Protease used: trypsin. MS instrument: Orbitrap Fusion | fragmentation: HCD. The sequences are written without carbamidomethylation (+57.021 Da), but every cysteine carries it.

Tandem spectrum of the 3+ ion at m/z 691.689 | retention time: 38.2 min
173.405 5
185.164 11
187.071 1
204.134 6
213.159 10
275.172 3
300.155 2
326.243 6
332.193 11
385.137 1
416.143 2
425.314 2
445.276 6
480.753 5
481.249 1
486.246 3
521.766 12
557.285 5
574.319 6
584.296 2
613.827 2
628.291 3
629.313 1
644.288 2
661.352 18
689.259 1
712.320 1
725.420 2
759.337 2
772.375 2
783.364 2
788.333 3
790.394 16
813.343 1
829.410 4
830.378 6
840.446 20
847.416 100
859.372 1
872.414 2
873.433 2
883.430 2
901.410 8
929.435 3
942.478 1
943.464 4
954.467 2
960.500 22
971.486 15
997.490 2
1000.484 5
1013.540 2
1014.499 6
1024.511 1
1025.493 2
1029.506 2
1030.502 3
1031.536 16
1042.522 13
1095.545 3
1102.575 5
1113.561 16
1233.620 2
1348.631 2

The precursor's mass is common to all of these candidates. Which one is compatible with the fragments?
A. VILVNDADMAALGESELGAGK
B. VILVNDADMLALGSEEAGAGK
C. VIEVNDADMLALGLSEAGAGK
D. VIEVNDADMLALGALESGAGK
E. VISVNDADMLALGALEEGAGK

Answer: A
Count the b and y ions that match: 22 for A, 12 for B, 4 for C, 5 for D and 4 for E.

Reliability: very high, 99%
Fragment assignments: [(185.164, "a2"), (187.071, "internal DA"), (204.134, "y2"), (213.159, "b2"), (275.172, "y3"), (300.155, "internal LGE"), (326.243, "b3"), (332.193, "y4"), (416.143, "internal NDAD"), (425.314, "b4"), (445.276, "y5"), (480.753, "y10++"), (574.319, "y6"), (661.352, "y7"), (725.420, "b7"), (759.337, "y16-NH3++"), (790.394, "y8"), (829.410, "y9-H2O"), (840.446, "b8"), (847.416, "y9"), (943.464, "y10-NH3"), (954.467, "b9-NH3"), (960.500, "y10"), (971.486, "b9"), (1024.511, "b10-H2O"), (1025.493, "b10-NH3"), (1031.536, "y11"), (1042.522, "b10"), (1095.545, "b11-H2O"), (1102.575, "y12"), (1113.561, "b11"), (1233.620, "y13"), (1348.631, "y14")]